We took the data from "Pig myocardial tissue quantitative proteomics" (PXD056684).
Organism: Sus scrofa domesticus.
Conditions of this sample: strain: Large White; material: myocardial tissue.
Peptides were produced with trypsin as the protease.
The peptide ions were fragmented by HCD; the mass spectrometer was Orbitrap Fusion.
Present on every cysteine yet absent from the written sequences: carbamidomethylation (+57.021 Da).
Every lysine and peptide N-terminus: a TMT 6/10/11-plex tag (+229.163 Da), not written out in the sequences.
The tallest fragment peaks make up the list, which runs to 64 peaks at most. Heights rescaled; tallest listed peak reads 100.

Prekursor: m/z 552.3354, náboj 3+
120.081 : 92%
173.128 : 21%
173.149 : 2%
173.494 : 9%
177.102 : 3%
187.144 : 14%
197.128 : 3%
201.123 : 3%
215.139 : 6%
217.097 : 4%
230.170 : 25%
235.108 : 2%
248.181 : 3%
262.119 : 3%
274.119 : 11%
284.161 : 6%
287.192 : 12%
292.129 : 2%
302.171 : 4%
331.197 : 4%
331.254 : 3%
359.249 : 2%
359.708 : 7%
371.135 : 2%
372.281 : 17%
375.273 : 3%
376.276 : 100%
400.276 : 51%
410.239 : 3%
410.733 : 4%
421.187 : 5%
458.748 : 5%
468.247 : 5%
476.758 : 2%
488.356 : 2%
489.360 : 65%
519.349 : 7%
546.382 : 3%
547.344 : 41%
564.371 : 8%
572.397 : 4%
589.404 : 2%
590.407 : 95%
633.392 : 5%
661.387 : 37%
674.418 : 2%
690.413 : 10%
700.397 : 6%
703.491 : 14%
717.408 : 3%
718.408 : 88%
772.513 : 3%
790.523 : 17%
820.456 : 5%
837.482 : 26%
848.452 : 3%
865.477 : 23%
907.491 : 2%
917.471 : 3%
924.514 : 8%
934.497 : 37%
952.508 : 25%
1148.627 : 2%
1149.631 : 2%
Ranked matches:
1) GIFNGFSITLK [confident]
Modifications: only the fixed ones | Formula: C73[13C]8H129N15[15N]2O19 | Monoisotopic mass: 1653.9860 Da | Intensity explained: 91% | Backbone bonds with an ion: 10 of 10 | Observed mass: 1653.984 Da | Residues the ladder does not order: none
Assigned peaks: imm. F 120.081, int(SI-CO) 173.128, int(IT-CO) 187.144, int(IT-H2O) 197.128, int(SI) 201.123, int(IT) 215.139, int(FS-H2O) 217.097, cleaved tag 230.170, int(FS) 235.108, int(FN) 262.119, int(GFS-H2O) 274.119, int(SIT-H2O) 284.161, b1+ 287.192, int(GFS) 292.129, int(SIT) 302.171, y1-NH3+ 359.249, a2+ 372.281, y1+ 376.276, b2+ 400.276, y2+ 489.360, a3+ 519.349, b3+ 547.344, y3-H2O+ 572.397, y3+ 590.407, a4+ 633.392, b4+ 661.387, a5+ 690.413, b5-H2O+ 700.397, y4+ 703.491, b5+ 718.408, y5-H2O+ 772.513, y5+ 790.523, a6+ 837.482, b6-NH3+ 848.452, b6+ 865.477, a7+ 924.514, b7-H2O+ 934.497, b7+ 952.508, b9-H2O+ 1148.627, b9-H2O+ iso1 1149.631